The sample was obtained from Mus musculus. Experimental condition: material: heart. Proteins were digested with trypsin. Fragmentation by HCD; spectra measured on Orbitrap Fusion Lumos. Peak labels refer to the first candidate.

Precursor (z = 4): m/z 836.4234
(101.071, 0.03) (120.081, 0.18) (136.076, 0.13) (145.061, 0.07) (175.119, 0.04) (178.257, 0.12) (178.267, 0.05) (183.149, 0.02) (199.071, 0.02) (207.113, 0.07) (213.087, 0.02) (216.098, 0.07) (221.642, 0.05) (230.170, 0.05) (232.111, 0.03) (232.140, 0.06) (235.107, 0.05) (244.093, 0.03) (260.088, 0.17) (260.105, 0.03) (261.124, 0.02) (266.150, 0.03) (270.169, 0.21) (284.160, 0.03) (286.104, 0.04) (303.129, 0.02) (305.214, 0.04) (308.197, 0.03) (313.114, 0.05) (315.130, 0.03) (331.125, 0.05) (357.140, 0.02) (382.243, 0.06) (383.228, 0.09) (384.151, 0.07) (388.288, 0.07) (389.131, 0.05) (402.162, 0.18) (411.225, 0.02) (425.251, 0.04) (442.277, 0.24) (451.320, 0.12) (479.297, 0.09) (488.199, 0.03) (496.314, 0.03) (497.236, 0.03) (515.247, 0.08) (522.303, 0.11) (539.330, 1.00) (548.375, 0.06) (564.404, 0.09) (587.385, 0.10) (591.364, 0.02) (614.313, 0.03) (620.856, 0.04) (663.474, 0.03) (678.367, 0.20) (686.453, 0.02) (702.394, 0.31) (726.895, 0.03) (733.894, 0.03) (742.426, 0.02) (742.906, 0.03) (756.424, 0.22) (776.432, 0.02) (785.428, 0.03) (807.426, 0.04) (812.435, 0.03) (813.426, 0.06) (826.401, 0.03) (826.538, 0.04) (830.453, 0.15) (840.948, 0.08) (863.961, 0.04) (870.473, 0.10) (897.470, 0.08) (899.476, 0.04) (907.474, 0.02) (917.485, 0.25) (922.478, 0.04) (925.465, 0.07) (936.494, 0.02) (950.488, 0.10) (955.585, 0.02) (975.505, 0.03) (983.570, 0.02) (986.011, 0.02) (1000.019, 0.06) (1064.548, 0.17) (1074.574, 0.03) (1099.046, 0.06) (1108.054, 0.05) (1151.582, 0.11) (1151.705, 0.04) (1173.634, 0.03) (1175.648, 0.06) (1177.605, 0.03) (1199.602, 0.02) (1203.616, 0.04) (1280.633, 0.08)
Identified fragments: 175.119 = y1 +R; 232.140 = y2 +G; 442.277 = y4 +PL; 221.642 = y4++; 539.330 = y5 +P; 270.169 = y5++; 702.394 = y6 +Y; 830.453 = y7 +Q; 917.485 = y8 +S; 1064.548 = y9 +F; 1151.582 = y10 +S; 1280.633 = y11 +E; 1177.605 = y18++; 145.061 = b2 +SG; 260.088 = b3 +D; 331.125 = b4 +A; 402.162 = b5 +A; 515.247 = b6 +I; 614.313 = b7 +V; 425.251 = y4-NH3; 522.303 = y5-NH3; 813.426 = y7-NH3; 899.476 = y8-H2O; 313.114 = b4-H2O; 384.151 = b5-H2O; 497.236 = b6-H2O; 925.465 = b10-CH4SO; 303.129 = a4; 207.113 = internal-SF-CO; 216.098 = internal-SQ; 232.111 = internal-C[+57.0215]V-CO; 235.107 = internal-SF; 244.093 = internal-GDA; 260.105 = internal-C[+57.0215]V; 261.124 = internal-YP; 308.197 = internal-PPL; 315.130 = internal-GDAA; 389.131 = internal-PMC[+57.0215]; 488.199 = internal-PMC[+57.0215]V; 587.385 = internal-PGK[+304.2071]; 686.453 = internal-VPGK[+304.2071]; 975.505 = internal-PGK[+304.2071]PMC[+57.0215]; 101.071 = imm. Q; 120.081 = imm. F; 136.076 = imm. Y; 305.214 = whole tag
What it could be:
1. SGDAAIVEM[+15.9949]VPGK[+304.2071]PMC[+57.0215]VESFSQYPPLGR, medium, 75%
2. SGDAAIVEMVP[+15.9949]GK[+304.2071]PMC[+57.0215]VESFSQYPPLGR, very low, 15%
3. SGDAAIVEMVPGK[+304.2071]PM[+15.9949]C[+57.0215]VESFSQYPPLGR, very low, 5%
Source protein: Elongation factor 1-alpha 2 (Eef1a2, P62631)